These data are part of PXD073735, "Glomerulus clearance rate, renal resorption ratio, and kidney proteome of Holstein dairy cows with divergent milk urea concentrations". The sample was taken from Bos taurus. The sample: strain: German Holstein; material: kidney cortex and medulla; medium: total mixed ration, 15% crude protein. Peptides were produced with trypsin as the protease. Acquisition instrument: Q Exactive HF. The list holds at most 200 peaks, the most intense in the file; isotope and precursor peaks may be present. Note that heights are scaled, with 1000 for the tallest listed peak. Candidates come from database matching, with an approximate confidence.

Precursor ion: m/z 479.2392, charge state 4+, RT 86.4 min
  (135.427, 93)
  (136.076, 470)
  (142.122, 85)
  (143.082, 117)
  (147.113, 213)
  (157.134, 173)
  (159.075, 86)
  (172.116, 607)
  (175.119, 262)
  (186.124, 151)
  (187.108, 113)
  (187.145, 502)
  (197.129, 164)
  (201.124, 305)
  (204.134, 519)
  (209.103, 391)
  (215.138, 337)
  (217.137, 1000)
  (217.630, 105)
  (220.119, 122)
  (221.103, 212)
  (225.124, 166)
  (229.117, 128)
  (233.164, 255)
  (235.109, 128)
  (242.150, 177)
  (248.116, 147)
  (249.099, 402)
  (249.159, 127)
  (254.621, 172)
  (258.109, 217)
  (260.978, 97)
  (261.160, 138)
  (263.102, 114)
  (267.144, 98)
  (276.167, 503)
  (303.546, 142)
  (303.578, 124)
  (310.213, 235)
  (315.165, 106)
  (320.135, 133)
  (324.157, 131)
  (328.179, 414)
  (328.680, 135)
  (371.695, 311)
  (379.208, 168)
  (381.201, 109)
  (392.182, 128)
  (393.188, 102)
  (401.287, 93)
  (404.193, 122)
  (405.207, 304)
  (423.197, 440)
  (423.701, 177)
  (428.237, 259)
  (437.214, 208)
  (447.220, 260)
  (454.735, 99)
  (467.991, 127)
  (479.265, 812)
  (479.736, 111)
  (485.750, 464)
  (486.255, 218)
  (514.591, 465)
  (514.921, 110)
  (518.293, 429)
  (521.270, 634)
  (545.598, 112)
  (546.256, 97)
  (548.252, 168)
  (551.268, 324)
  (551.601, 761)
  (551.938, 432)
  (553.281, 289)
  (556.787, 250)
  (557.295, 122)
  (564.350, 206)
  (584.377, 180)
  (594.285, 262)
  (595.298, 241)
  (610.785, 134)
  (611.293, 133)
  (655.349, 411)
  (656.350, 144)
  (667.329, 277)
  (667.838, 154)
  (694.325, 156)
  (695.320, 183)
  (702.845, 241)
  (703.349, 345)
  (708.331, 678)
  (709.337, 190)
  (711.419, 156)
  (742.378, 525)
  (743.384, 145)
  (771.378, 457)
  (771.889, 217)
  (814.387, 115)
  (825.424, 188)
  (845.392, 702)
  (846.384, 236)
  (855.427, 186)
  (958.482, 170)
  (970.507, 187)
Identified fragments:
* 147.113 = y1
* 204.134 = y2
* 447.220 = y4
* 594.285 = y5
* 708.331 = y6
* 845.392 = y7
* 423.197 = y7++
* 958.482 = y8
* 553.281 = y9++
* 610.785 = y10++
* 667.329 = y11++
* 702.845 = y12++
* 771.378 = y13++
* 514.591 = y13+++
* 405.207 = b7++
* 186.124 = y2-H2O
* 187.108 = y2-NH3
* 315.165 = y3-H2O
* 694.325 = y12-NH3++
* 595.298 = b10-NH3++
* 217.137 = a2
* 379.208 = int IQH
* 437.214 = int HALD
* 423.701 = y7++ 13C
* 514.921 = y13+++ 13C
* 703.349 = y12++ 13C
* 709.337 = y6 13C
Plausible peptides:
1. MIQHALDFIHNFNEGK (confidence 99%)
Formula: C86H128N24O24S | Mass error: +1.2 ppm | Matched intensity: 32% | Bond coverage: 12 of 15 | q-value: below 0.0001 | From protein: Aspartoacylase (ASPA, P46446) | Protein positions: 198-213 | Protein's organism: Bos taurus | Residues whose order the peaks leave open: M1-Q3, N13-E14
Probable second peptide in the scan: FALPPEAFYIIR/3 at m/z 479.60, with y1 175.119, y3 401.287, y4 564.350, b6 655.349, y5 711.419